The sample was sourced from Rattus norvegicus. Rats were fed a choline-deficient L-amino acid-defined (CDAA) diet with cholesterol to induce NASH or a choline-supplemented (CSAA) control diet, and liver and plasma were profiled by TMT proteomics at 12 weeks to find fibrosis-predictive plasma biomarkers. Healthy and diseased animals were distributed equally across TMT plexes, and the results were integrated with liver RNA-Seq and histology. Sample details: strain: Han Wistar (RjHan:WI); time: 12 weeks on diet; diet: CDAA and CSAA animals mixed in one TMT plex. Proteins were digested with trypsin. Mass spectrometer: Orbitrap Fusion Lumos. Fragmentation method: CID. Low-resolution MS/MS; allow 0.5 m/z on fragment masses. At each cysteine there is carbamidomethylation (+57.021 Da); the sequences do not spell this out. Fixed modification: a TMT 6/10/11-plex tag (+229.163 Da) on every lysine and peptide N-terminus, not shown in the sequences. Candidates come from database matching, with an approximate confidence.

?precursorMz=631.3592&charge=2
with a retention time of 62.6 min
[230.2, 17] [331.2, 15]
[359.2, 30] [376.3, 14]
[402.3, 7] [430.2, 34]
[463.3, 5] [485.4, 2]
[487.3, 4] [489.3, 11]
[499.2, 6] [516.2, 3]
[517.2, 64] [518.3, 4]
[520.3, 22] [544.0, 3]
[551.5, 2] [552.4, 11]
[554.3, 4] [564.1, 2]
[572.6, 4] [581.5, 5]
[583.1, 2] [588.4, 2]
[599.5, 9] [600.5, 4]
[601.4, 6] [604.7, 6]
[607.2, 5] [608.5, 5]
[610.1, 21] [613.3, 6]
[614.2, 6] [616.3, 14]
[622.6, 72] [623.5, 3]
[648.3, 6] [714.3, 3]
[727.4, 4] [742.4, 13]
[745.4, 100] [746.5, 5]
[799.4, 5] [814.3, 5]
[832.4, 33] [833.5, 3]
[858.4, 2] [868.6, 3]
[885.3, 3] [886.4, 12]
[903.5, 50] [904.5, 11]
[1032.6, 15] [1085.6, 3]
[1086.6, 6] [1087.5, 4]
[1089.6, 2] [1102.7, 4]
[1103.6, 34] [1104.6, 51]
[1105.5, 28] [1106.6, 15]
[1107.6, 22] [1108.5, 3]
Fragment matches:
* 745.4 = y(5)
* 622.6 = p-H2O 2+
* 517.2 = b(3)
* 903.5 = y(7)
* 430.2 = b(2)
* 832.4 = y(6)
* 359.2 = b(1)
* 520.3 = y(3)
* 331.2 = a(1)
* 376.3 = y(1)
* 742.4 = b(5)
* 886.4 = b(7)
* 489.3 = a(3)
* 904.5 = y(7) 13C
* 402.3 = a(2)
* 499.2 = b(3)-H2O
* 648.3 = y(4)
* 746.5 = y(5) 13C
* 799.4 = b(6)
* 463.3 = y(2)
* 727.4 = y(5)-H2O
* 518.3 = b(3) 13C
* 868.6 = b(7)-H2O
* 833.5 = y(6) 13C
* 858.4 = a(7)
Putative peptide: EASPQGSK
Confidence: near certain
Other contenders: none
Modifications: only the fixed ones | Chemical formula: C48[13C]8H94N12[15N]2O18 | Theoretical neutral mass: 1260.7080 Da | Bonds covered: 7 of 7 | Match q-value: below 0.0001 | Observed mass: 1260.704 Da